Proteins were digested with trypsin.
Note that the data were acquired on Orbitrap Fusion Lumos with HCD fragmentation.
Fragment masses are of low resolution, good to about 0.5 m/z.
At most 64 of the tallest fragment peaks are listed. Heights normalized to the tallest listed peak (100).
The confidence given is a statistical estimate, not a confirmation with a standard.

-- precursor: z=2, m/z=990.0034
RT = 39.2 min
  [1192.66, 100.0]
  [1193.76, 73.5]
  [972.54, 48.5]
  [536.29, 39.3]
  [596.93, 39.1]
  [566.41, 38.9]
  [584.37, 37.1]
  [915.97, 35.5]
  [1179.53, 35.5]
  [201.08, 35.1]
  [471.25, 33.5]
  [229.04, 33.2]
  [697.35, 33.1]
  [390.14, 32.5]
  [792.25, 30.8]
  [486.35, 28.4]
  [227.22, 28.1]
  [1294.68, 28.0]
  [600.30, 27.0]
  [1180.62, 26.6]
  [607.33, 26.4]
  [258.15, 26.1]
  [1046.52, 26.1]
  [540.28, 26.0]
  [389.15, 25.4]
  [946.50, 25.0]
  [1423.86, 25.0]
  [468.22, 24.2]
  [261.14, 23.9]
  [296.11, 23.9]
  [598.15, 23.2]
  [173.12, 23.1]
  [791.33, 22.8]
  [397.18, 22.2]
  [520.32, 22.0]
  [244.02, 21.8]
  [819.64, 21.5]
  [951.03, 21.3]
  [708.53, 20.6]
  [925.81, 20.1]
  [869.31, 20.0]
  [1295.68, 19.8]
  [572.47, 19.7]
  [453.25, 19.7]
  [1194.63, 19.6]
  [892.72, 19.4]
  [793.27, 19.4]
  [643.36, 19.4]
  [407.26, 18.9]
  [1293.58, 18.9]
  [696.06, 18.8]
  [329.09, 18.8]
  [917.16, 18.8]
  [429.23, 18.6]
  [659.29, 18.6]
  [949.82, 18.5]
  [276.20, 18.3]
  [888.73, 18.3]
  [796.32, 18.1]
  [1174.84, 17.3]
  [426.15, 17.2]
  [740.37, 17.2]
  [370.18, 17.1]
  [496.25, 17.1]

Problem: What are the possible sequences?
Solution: SLIDQENGTETALAFIEK
Certainty: firm, 99%

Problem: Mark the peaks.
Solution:
- 536.29: y4
- 1179.53: y11
- 201.08: b2
- 1180.62: y11 13C
- 607.33: y5
- 258.15: y2-H2O
- 540.28: b5-NH3
- 389.15: y3
- 946.50: y17 2+
- 296.11: b3-H2O
- 173.12: a2
- 791.33: y7
- 1293.58: y12
- 429.23: b4
- 276.20: y2

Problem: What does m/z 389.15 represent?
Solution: For m/z 389.15, the assignment is y3: the last 3 residues (IEK), charge 1+.